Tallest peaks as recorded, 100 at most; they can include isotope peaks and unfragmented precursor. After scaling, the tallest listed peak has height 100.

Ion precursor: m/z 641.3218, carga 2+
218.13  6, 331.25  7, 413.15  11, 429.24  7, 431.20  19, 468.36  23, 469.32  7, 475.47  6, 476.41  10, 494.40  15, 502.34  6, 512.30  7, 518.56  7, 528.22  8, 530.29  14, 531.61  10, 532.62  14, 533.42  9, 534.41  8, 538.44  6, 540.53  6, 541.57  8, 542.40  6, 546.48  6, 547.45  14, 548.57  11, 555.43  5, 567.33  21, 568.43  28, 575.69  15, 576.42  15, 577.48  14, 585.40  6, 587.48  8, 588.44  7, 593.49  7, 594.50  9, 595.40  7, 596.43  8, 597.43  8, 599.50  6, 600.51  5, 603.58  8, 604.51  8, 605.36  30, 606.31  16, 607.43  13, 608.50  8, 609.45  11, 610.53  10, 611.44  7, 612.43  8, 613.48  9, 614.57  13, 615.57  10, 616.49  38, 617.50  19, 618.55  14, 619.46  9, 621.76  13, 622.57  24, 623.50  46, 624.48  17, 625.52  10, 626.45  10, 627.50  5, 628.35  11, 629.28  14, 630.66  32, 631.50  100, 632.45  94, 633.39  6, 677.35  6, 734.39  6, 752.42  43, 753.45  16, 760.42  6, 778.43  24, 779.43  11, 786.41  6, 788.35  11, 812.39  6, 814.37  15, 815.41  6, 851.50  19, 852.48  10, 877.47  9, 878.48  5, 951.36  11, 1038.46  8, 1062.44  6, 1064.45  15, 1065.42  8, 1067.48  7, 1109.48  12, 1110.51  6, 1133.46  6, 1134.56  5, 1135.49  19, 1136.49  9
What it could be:
- [+26.0157]-MGSEVFHHLAK (very low)
Precursor neutral mass: 1280.629 Da
Peak identities:
- y(2), 218.13
- y(3), 331.25
- y(4), 468.36
- y(5), 605.36
- y(6), 752.42
- y(7), 851.50
- y(9), 1067.48
- b(4), 431.20
- b(5), 530.29
- b(6), 677.35
- b(7), 814.37
- b(8), 951.36
- b(9), 1064.45
- b(10), 1135.49
- y(6)-H2O, 734.39
- b(4)-H2O, 413.15
- b(5)-H2O, 512.30
- a(7), 786.41
- y(4) M+1, 469.32
- y(6) M+1, 753.45
- b(7) M+1, 815.41
- y(7) M+1, 852.48
- b(9) M+1, 1065.42
- b(10) M+1, 1136.49

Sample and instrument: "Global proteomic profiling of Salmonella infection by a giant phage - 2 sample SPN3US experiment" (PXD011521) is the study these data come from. Proteins were cut into peptides with trypsin. Note that the instrument was LTQ Orbitrap Velos. MS2 resolution: low (0.5 m/z tolerance).